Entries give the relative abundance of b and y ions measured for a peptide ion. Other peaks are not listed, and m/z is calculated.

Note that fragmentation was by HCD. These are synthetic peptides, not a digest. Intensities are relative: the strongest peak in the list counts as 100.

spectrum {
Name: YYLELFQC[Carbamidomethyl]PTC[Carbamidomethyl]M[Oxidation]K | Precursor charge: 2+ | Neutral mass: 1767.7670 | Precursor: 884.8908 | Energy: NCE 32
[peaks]
- (327.134) 100 b2
- (652.279) 82 y5
- (1087.437) 67 y8
- (812.310) 59 y6
- (1200.521) 35 y9
- (440.218) 32 b3
- (569.261) 29 b4
- (940.369) 15 y7
- (1329.564) 15 y10
- (454.179) 14 y3
}

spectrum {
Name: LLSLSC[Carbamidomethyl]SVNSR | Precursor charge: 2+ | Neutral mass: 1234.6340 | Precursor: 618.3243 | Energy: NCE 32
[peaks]
- (1009.473) 100 y9
- (809.357) 77 y7
- (227.175) 37 b2
- (722.325) 30 y6
- (922.441) 23 y8
- (562.294) 22 y5
- (314.207) 20 b3
- (376.194) 6 y3
- (475.262) 6 y4
- (1122.557) 6 y10
- (175.119) 5 y1
- (405.182) 5 y7^2
- (262.151) 3 y2
- (461.724) 3 y8^2
- (361.666) 2 y6^2
- (505.240) 2 y9^2
- (427.292) 1 b4
- (514.324) 1 b5
- (561.782) 1 y10^2
}

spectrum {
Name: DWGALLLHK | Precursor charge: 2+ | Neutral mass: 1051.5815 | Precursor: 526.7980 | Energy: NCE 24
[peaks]
- (751.482) 100 y7
- (302.114) 34 b2
- (469.285) 22 y8^2
- (623.424) 17 y5
- (359.135) 11 b3
- (510.340) 11 y4
- (694.461) 10 y6
- (430.172) 9 b4
- (284.172) 8 y2
- (147.113) 6 y1
- (397.256) 6 y3
- (376.245) 5 y7^2
- (543.256) 5 b5
- (656.340) 4 b6
- (906.483) 4 b8
- (769.424) 2 b7
}

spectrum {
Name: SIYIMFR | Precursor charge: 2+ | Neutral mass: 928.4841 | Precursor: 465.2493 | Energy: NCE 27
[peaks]
- (729.375) 100 y5
- (453.228) 25 y3
- (566.312) 23 y4
- (201.123) 17 b2
- (364.187) 5 b3
- (365.191) 4 y5^2
- (175.119) 3 y1
- (322.187) 3 y2
}

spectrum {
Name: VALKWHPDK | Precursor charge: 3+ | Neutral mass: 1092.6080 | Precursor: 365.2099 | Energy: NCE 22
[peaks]
- (497.777) 100 y8^2
- (462.259) 60 y7^2
- (359.193) 31 y3
- (405.716) 19 y6^2
- (171.113) 17 b2
- (682.331) 17 y5
- (147.113) 7 y1
- (810.426) 7 y6
- (180.100) 5 y3^2
- (496.251) 5 y4
- (368.219) 4 b6^2
- (474.259) 4 b8^2
- (262.140) 3 y2
- (341.669) 2 y5^2
- (735.430) 2 b6
}